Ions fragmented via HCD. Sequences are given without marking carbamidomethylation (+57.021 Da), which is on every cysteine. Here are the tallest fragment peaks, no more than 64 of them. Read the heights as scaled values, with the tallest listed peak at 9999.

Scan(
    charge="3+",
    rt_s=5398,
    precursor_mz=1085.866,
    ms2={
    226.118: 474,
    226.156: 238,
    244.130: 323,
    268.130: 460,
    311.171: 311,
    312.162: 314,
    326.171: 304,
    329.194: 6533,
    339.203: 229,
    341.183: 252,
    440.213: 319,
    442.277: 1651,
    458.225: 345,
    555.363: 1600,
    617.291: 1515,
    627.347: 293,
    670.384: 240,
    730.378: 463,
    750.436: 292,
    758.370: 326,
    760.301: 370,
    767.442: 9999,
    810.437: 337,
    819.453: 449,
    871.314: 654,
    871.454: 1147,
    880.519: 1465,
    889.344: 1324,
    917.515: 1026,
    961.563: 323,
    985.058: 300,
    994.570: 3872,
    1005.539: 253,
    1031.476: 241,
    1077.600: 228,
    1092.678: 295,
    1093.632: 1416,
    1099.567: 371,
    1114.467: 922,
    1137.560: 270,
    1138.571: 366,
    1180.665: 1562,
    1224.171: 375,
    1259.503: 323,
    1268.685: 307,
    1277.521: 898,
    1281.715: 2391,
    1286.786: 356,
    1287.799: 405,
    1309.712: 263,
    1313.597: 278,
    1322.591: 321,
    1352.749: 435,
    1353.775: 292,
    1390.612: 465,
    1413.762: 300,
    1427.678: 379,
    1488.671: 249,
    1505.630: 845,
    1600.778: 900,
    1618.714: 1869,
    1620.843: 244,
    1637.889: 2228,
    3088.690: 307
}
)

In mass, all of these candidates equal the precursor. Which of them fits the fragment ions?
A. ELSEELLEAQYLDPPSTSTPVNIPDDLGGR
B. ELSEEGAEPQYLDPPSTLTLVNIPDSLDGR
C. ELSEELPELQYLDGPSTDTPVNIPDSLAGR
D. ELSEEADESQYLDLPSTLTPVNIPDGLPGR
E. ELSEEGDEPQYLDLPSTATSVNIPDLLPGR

Option E, ELSEEGDEPQYLDLPSTATSVNIPDLLPGR. Per candidate, the matched b and y ions number 0 for A, 0 for B, 0 for C, 2 for D and 20 for E.

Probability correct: 99%
Peak assignments:
internal PQ: 226.12
y3-NH3: 312.16
internal DLP: 326.17
y3: 329.19
internal NIPD: 440.21
y4: 442.28
internal PSTAT: 458.23
y5: 555.36
internal PQYLD: 617.29
y6: 670.38
internal PQYLDL: 730.38
b7: 760.30
y7: 767.44
y16-H2O^2: 810.44
y16^2: 819.45
y8: 880.52
b8: 889.34
y9: 994.57
y10: 1093.63
b10: 1114.47
y11: 1180.67
b11-H2O: 1259.50
b11: 1277.52
y12: 1281.72
y13: 1352.75
b12: 1390.61
b13: 1505.63
b14: 1618.71
y16-NH3: 1620.84
y16: 1637.89